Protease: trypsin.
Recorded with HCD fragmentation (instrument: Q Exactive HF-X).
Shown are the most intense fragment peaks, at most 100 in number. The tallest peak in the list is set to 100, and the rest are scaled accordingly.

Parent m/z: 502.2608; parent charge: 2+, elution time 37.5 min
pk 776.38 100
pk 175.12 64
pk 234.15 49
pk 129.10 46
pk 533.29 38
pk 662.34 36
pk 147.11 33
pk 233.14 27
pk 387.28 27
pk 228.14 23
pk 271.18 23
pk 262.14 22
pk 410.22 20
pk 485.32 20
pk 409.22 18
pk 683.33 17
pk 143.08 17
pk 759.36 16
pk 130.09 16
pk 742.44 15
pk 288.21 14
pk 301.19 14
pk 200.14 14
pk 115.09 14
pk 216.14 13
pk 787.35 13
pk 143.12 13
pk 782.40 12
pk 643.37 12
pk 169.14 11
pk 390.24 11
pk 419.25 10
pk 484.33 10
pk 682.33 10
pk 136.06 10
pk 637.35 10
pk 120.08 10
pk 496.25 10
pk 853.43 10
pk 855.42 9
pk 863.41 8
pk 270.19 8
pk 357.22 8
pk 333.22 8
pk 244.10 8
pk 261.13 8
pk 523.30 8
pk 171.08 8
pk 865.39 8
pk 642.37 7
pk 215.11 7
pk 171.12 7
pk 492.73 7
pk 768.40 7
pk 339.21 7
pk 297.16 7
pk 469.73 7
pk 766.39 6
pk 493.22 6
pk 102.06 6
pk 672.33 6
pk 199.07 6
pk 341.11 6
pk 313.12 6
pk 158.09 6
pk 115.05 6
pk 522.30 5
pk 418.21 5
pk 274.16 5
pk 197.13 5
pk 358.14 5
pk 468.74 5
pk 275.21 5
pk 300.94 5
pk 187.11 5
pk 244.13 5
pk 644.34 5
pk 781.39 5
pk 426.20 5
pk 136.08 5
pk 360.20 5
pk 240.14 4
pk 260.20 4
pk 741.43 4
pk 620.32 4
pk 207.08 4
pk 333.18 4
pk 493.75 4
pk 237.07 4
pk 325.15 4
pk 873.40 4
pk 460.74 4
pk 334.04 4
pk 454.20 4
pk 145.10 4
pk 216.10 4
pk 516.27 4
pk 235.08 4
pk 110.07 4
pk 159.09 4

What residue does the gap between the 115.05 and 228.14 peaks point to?
The difference is 113.09, which corresponds to leucine or isoleucine (L/I), residue mass 113.08.

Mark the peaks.
- 175.12: y1
- 288.21: y2
- 419.25: y3
- 533.29: y4
- 662.34: y5
- 776.38: y6
- 115.05: b2
- 228.14: b3
- 158.09: y1-NH3
- 271.18: y2-NH3
- 516.27: y4-NH3
- 759.36: y6-NH3
- 325.15: b4-NH3
- 454.20: b5-NH3
- 200.14: a3
- 493.75: precursor-NH3++
- 358.14: int NEN
- 102.06: imm E

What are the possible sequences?
GGINENMIR
Confidence: 0.99
Competing matches: none

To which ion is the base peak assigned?
The annotation at m/z 776.38 is y6, which stands for the last 6 residues (NENMIR), charge 1+.

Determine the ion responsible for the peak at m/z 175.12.
For m/z 175.12, the assignment is y1: the last residue (R), charge 1+.

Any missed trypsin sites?
None present.